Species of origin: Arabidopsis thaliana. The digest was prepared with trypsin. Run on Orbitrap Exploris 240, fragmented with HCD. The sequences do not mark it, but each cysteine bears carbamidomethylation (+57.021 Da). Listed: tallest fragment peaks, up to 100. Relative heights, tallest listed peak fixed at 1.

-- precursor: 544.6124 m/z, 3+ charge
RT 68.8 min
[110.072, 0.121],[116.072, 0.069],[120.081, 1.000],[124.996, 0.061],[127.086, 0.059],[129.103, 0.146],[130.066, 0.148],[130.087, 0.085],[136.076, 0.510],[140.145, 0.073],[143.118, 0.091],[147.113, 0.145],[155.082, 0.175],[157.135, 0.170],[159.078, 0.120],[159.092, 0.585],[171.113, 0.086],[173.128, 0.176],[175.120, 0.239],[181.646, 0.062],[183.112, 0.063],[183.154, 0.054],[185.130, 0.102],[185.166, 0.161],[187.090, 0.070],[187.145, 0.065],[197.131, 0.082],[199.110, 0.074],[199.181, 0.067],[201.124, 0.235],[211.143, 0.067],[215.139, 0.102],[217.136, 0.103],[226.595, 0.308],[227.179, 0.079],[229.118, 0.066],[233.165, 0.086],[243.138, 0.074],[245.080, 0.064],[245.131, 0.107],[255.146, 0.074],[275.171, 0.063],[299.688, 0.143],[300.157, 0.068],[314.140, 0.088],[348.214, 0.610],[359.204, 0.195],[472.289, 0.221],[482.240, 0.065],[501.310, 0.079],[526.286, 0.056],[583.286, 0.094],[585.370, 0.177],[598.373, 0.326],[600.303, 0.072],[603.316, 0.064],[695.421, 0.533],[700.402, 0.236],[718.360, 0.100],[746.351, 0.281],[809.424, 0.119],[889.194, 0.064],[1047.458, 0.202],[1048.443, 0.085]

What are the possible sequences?
1. (pyro)-QRVDTYWDLLSPR: 0.99

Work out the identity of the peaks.
ion	m/z
immonium Y	136.076
immonium W	159.092
y(1)	175.120
y(2)-NH3	255.146
y(3)	359.204
y(4)	472.289
b(4)	482.240
b(5)	583.286
y(5)	585.370
y(6)	700.402
a(6)	718.360
b(6)	746.351
b(8)	1047.458

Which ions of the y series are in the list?
y1, y3, y4, y5 and y6.